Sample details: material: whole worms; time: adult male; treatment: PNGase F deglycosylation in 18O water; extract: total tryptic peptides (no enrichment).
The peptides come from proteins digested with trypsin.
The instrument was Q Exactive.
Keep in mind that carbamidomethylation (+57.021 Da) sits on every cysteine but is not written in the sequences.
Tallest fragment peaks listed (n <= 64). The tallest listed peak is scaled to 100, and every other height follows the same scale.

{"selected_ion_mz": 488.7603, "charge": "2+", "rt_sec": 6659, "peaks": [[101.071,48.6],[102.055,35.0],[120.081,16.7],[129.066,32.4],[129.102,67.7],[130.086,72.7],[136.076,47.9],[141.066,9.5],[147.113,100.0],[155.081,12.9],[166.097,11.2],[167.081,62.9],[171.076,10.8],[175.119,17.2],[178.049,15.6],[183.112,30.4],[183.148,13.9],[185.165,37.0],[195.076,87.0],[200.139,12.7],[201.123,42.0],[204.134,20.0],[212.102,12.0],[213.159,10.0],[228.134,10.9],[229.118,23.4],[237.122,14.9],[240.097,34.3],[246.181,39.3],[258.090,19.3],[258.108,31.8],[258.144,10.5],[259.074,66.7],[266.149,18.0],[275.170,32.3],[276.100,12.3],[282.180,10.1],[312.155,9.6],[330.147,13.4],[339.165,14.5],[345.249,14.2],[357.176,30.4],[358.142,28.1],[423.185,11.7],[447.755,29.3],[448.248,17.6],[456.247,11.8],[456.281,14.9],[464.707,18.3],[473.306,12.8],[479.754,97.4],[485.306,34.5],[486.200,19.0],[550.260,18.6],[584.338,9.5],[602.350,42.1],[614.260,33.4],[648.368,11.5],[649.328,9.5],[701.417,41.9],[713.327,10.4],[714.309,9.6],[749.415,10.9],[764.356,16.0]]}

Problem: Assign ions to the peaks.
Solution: 147.11 = y1; 246.18 = y2; 345.25 = y3; 473.31 = y4; 602.35 = y5; 701.42 = y6; 276.10 = b2; 129.10 = y1-H2O; 130.09 = y1-NH3; 456.28 = y4-NH3; 584.34 = y5-H2O; 212.10 = b2-CH4SO; 258.09 = b2-H2O; 259.07 = b2-NH3; 358.14 = b3-NH3; 486.20 = b4-H2O; 614.26 = b5-H2O; 713.33 = b6-H2O; 714.31 = b6-NH3; 101.07 = a1; 479.75 = prec-H2O^2; 339.17 = int. VEQ-H2O; 357.18 = int. VEQ; 456.25 = int. VEQV; 102.06 = Imm-E

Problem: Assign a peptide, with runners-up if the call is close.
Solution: QM[Oxidation]VEQVVK
Confidence in the match: 99%
Other candidates: none in contention

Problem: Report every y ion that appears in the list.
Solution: y1, y2, y3, y4, y5 and y6.

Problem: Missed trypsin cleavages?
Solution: It has none.